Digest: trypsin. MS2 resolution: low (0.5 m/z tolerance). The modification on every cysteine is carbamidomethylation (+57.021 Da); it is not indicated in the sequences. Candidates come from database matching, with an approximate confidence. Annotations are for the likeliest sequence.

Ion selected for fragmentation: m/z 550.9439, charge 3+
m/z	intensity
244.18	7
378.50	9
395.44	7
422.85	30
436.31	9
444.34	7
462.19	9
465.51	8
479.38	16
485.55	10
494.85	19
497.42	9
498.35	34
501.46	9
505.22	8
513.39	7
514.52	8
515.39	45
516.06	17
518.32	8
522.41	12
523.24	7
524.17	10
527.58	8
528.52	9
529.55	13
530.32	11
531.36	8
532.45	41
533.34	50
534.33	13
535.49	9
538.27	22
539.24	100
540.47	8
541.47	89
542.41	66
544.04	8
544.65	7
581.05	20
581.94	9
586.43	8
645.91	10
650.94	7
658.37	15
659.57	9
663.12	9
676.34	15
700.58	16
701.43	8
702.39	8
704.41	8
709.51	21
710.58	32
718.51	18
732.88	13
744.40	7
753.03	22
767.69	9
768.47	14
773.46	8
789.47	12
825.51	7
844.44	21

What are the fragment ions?
ion	m/z
b7²⁺	395.44
y4-H2O	444.34
y4	462.19
b11-H2O²⁺	586.43
b12-H2O²⁺	650.94
b6-H2O	658.37
b6	676.34
y6	704.41
b13²⁺	709.51
b14²⁺ or y14-H2O²⁺	753.03
b7	789.47

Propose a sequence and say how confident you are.
KTTEESLGTNQEVSK - very high, 98%